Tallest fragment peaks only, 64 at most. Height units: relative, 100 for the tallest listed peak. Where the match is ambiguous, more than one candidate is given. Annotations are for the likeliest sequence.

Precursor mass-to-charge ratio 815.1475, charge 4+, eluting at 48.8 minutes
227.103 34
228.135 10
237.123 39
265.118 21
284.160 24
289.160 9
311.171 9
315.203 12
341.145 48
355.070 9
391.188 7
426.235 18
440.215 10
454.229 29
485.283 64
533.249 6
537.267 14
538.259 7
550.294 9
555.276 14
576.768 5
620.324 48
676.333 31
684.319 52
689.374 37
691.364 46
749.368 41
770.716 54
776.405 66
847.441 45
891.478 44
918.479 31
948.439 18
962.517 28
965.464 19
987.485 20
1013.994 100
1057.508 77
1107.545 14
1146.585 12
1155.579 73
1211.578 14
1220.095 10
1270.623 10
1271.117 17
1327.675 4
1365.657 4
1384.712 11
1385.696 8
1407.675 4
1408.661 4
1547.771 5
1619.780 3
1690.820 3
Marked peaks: 1013.994 -> y20^2+; 1057.508 -> y21^2+; 1155.579 -> y23^2+; 770.716 -> y23^3+; 684.319 -> int(PENLTE); 341.145 -> int(PEN); 620.324 -> y6; 691.364 -> y7; 891.478 -> y9; 237.123 -> a2; 227.103 -> int(PE); 676.333 -> y20^3+; 454.229 -> int(PENL); 962.517 -> y10; 284.160 -> int(PVS); 265.118 -> b2; 965.464 -> y19^2+; 948.439 -> b8; 1271.117 -> y25^2+ M+1; 555.276 -> int(PENLT); 1211.578 -> y12-NH3; 1384.712 -> y14; 228.135 -> int(NL); 1220.095 -> y24^2+; 1270.623 -> y25^2+; 550.294 -> y11^2+; 1547.771 -> y15; 1327.675 -> y13
Ranked matches: {"YTPENLTEPVSPSASHYGVEHATVAPTSSTK": "very high, 99%"}
Mods: none; Chemical formula: C142H217N37O51; Calculated mass: 3256.5524 Da; Intensity explained: 66%; Bond coverage: 15 of 30; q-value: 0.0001; Protein: Tyrosine-protein kinase Yes (Yes1, Q04736); Organism: Mus musculus; Observed mass: 3256.561 Da

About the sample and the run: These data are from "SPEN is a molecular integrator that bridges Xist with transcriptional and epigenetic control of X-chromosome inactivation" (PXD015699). Species sampled: Mus musculus. Digestion of the proteins employed trypsin. The instrument was Q Exactive HF-X, and the fragmentation method was HCD.